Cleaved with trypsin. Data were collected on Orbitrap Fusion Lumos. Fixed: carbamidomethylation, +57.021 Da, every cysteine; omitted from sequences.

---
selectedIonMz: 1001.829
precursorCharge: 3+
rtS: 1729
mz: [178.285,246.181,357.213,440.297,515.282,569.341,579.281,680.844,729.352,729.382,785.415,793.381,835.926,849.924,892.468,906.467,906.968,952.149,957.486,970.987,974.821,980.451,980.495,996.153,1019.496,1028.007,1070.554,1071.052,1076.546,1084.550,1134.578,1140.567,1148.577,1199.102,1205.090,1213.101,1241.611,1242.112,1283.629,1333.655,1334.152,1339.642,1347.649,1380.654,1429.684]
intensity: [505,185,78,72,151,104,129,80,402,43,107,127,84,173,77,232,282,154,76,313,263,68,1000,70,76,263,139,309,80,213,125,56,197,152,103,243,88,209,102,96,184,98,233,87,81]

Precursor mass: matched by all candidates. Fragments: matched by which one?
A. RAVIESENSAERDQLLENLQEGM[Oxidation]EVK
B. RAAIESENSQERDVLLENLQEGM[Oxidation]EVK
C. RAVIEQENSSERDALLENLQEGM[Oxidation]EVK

Candidate A. The b and y ions that match come to 15 for A, 11 for B and 13 for C.

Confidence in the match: almost certain
Annotation: 246.181 [y2], 357.213 [y3-H2O], 440.297 [b4], 515.282 [y5-CH4SO], 569.341 [b5], 579.281 [y5], 729.352 [b13^2], 785.415 [b7], 793.381 [b14^2], 849.924 [b15^2], 906.467 [b16^2], 906.968 [b16^2+i], 970.987 [b17^2], 980.495 [precursor-CH4SO^3], 996.153 [precursor-NH3^3], 1019.496 [b18-NH3^2], 1028.007 [b18^2], 1084.550 [b19^2], 1148.577 [b20^2], 1213.101 [b21^2], 1241.611 [b22^2], 1242.112 [b22^2+i]